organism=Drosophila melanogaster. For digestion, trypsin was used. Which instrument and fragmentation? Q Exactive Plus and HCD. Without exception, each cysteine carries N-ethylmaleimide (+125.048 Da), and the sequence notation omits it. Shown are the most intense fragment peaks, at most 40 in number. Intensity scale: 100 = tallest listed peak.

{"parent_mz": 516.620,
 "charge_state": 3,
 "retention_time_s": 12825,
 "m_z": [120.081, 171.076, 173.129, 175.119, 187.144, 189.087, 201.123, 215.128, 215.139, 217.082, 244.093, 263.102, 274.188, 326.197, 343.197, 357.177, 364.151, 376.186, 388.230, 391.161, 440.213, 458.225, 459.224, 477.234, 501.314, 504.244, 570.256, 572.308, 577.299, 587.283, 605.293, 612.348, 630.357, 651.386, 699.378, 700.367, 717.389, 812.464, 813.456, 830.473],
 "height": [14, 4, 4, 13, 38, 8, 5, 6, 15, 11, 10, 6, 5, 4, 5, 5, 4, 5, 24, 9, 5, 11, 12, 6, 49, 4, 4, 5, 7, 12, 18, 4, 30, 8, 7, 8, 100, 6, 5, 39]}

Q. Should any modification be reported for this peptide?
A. No, none.

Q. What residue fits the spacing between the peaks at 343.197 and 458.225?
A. Gap: 115.028 | Match: aspartate (D) | Residue mass: 115.027

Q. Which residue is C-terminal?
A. Arginine, i.e. R.

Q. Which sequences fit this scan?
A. TLQDFILSELNVR
Confidence in the match: firm, 99%

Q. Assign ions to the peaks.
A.
| m/z | ion |
|---|---|
| 120.081 | F immonium |
| 173.129 | internal-LS-CO |
| 175.119 | y1 |
| 187.144 | a2 |
| 189.087 | internal-SE-CO |
| 201.123 | internal-LS |
| 215.139 | b2 |
| 217.082 | internal-SE |
| 244.093 | internal-QD |
| 263.102 | internal-DF |
| 274.188 | y2 |
| 343.197 | b3 |
| 357.177 | internal-LQD |
| 376.186 | internal-DFI |
| 388.230 | y3 |
| 391.161 | internal-QDF |
| 440.213 | b4-H2O |
| 458.225 | b4 |
| 501.314 | y4 |
| 504.244 | internal-LQDF |
| 577.299 | a5 |
| 587.283 | b5-H2O |
| 605.293 | b5 |
| 612.348 | y5-H2O |
| 630.357 | y5 |
| 699.378 | y6-H2O |
| 700.367 | b6-H2O |
| 717.389 | y6 |
| 812.464 | y7-H2O |
| 813.456 | b7-H2O |
| 830.473 | y7 |

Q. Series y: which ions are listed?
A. y1, y2, y3, y4, y5, y6 and y7.

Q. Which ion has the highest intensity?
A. m/z: 717.389 | Ion: y6 | Description: the last 6 residues (SELNVR), charge 1+

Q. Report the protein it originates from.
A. Isoleucine--tRNA ligase, cytoplasmic (IleRS, Q8MSW0), residues 879 to 891.